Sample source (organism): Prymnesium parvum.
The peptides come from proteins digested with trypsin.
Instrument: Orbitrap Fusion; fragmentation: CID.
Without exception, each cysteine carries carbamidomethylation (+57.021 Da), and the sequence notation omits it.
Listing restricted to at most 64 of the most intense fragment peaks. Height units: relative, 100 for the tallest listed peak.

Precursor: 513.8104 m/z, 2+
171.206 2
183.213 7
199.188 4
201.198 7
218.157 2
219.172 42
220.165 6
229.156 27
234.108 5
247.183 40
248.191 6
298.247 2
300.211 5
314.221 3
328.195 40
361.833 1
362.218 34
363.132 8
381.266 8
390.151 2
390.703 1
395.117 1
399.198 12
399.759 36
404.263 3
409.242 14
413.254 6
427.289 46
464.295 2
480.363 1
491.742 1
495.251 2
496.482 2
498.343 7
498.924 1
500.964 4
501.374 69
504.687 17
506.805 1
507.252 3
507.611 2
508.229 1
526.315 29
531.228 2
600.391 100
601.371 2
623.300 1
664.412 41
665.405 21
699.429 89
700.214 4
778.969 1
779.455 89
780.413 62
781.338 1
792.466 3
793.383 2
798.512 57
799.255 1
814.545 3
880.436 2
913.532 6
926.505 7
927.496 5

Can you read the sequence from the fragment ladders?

The precursor's neutral mass is 1025.606 Da, given m/z 513.8104 and charge 2+.

y series, read from the C-terminus, starting from water plus a proton (19.018):
y2 218.157: +199.139 = a gap that may be A + K (this step gives no order)
y4 404.263: +186.106 = a gap that may be S + V (this step gives no order)
y6 600.391: +196.128 = a gap that may be P + V (this step gives no order)
y8 798.512: +198.121 = tentatively V + V
y9 913.532: +115.020 = D
Between the last y ion and the whole peptide (MH+): 113.08 = L/I

b ladder as read from the N-terminus, with a proton (1.007) as the base:
b? 328.195: +327.188 = unidentified residues
b? 526.315: +198.120 = a gap that may be P + T, or V + V (this step gives no order)

Given the precursor mass, the b ion at 328.195 and the y ion at 798.512 break bonds that are 99.09 apart: V
Given the precursor mass, the b ion at 328.195 and the y ion at 600.391 break bonds that are 99.03 apart: V
Given the precursor mass, the b ion at 526.315 and the y ion at 600.391 break bonds that are 99.09 apart: V
Given the precursor mass, the b ion at 526.315 and the y ion at 404.263 break bonds that are 97.04 apart: P

So far the sequence reads LDVVVP[186.106][199.139], with masses in place of the unread parts. Each L may be isoleucine.

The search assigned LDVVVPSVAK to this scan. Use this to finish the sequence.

The gap of 186.106 is SV, calculated 186.100.
The gap of 199.139 is AK, calculated 199.132.
The peptide's calculated mass is 1025.612 Da.

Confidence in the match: 99%
Fragment assignments:
| m/z | ion |
|---|---|
| 218.16 | y2 +AK |
| 404.26 | y4 +SV |
| 600.39 | y6 +VP |
| 699.43 | y7 +V |
| 798.51 | y8 +V |
| 399.76 | y8(2+) |
| 913.53 | y9 +D |
| 328.20 | b3 +LDV |
| 526.32 | b5 +VV |
| 409.24 | b4-H2O |